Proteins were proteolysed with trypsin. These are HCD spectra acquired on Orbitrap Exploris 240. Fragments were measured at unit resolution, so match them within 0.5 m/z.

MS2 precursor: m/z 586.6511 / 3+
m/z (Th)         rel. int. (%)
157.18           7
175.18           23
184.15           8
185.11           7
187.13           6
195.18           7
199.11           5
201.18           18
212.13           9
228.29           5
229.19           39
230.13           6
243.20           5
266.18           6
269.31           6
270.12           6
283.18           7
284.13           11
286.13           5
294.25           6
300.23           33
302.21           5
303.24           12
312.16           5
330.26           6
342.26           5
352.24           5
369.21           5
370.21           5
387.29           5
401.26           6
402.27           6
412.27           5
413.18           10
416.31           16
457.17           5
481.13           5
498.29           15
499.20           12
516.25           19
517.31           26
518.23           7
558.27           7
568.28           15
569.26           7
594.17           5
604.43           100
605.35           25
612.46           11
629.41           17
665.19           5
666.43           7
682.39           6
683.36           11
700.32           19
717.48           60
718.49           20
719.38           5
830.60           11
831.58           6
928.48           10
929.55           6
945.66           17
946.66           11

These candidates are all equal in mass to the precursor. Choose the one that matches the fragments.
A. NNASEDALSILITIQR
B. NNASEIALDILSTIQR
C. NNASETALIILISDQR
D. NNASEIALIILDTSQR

The answer is B.

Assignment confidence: almost certain, 99%
Ion assignments:
mz,ion
157.18,y1-H2O
175.18,y1
201.18,a2
212.13,b2-NH3
229.19,b2
283.18,b3-NH3
300.23,b3
303.24,y2
369.21,b4-H2O
387.29,b4
416.31,y3
498.29,b5-H2O
516.25,b5
517.31,y4
518.23,y4 isotope
604.43,y5
605.35,y5 isotope
612.46,b12-H2O^2+ or b6-NH3
629.41,b6
682.39,b7-H2O
683.36,b7-NH3
700.32,b7
717.48,y6
718.49,y6 isotope
830.60,y7
831.58,y7 isotope
928.48,b9
929.55,b9 isotope
945.66,y8
946.66,y8 isotope